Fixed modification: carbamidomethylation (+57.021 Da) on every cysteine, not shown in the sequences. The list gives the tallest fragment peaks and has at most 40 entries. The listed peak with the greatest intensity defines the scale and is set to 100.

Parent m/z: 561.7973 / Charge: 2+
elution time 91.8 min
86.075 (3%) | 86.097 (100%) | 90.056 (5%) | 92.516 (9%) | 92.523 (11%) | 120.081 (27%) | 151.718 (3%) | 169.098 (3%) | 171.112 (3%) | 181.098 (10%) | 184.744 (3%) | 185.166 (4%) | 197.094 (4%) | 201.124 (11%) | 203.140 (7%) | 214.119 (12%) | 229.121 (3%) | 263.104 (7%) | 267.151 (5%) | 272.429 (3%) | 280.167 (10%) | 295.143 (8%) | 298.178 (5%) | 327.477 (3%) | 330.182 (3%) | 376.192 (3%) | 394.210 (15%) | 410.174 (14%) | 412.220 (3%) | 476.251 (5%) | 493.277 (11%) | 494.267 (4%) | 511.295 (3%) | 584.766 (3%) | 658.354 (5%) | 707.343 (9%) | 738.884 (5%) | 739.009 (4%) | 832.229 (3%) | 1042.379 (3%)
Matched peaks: {"immonium L/I": 86.10, "immonium F": 120.08, "b4-H2O": 394.21, "int FFD": 410.17, "b2": 214.12, "b5-H2O": 493.28, "int TV": 201.12, "int PTV-H2O": 280.17, "int PTVFFD": 707.34, "int FF": 295.14, "int FD": 263.10, "y2": 203.14, "int FF-CO": 267.15, "y1": 90.06, "b6": 658.35, "int PTV": 298.18, "b5-NH3": 494.27, "b2-NH3": 197.09, "b4": 412.22, "int DI": 229.12, "b5": 511.30}
Assignment: VNPTVFFDIA (very strong)
Mods: none; Elemental formula: C54H79N11O15; Precursor mass error: +3.9 ppm; Bonds covered: 6 of 9; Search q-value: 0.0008; Observed mass: 1121.580 Da

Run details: The study identifies the proteins that make up the shell of the tintinnid ciliate Schmidingerella. Shells from a monoclonal culture were digested with different proteases, and the peptides were sequenced de novo by tandem MS and matched to a single-cell transcriptome-derived reference proteome. Digest samples differ only in the protease used, with no biological replication. Sample conditions: organism: Schmidingerella; strain: SPMC 176; material: shells; medium: artificial seawater with f/2 medium, fed Heterocapsa triquetra and Isochrysis galbana; extract: proteinase K then trypsin digest. Protein cleavage by trypsin. The measurements used Q Exactive as the mass spectrometer and HCD for fragmentation.